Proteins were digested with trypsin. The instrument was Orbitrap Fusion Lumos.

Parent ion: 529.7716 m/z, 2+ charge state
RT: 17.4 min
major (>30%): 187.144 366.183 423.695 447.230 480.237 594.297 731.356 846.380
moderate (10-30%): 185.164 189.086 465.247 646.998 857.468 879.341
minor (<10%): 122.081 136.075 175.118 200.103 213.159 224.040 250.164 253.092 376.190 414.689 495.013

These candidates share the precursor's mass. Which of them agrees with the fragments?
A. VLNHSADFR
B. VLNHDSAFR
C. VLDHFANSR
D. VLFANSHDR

C = VLDHFANSR. b and y ions matched to peaks: 5 for A, 5 for B, 11 for C and 5 for D.

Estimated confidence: 0.99
Ion assignments: 175.118 is y1, 185.164 is a2, 213.159 is b2, 253.092 is DH internal, 366.183 is y6 2+, 376.190 is y3, 414.689 is y7-H2O 2+, 423.695 is y7 2+, 447.230 is y4, 465.247 is b4, 480.237 is y8 2+, 594.297 is y5, 731.356 is y6, 846.380 is y7